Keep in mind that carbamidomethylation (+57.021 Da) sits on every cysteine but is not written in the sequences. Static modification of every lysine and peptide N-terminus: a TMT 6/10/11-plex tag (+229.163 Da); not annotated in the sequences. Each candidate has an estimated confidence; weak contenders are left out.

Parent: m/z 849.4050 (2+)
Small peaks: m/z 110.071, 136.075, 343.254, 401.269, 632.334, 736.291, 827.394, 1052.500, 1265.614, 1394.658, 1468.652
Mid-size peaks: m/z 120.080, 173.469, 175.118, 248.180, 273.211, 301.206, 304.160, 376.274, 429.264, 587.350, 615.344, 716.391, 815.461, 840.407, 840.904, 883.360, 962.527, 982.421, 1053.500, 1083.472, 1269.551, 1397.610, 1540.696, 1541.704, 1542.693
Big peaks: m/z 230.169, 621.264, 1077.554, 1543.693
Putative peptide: AQWTVFDMGEER
P(correct): 90%
Theoretical neutral mass: 1696.8082 Da
Error: -7.5 ppm
Matched intensity: 72%
Backbone bonds with an ion: 10 of 11
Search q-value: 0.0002
Protein's organism: Chaetomium thermophilum
Observed mass: 1696.795 Da
Ion assignments:
| m/z | ion |
|---|---|
| 120.080 | imm. F |
| 175.118 | y1 |
| 230.169 | tag ion |
| 273.211 | a1 |
| 301.206 | b1 |
| 304.160 | y2 |
| 401.269 | a2 |
| 429.264 | b2 |
| 587.350 | a3 |
| 615.344 | b3 |
| 621.264 | y5 |
| 716.391 | b4 |
| 736.291 | y6 |
| 815.461 | b5 |
| 840.407 | precursor-H2O^2+ |
| 840.904 | precursor-H2O^2+ isotope |
| 883.360 | y7 |
| 962.527 | b6 |
| 982.421 | y8 |
| 1077.554 | b7 |
| 1083.472 | y9 |
| 1265.614 | b9 |
| 1269.551 | y10 |
| 1394.658 | b10 |
| 1397.610 | y11 |

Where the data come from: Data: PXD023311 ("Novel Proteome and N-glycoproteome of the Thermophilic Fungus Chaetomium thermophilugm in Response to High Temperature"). The material is from Thermochaetoides thermophila. Recorded for this sample: strain: CGMCC 3.17990; material: mycelium; medium: CCM medium; time: 3 days growth; temperature: 30, 50 and 55 °C mixed in one TMT set; fraction: 14. enzyme=trypsin. Measured on Q Exactive Plus (HCD).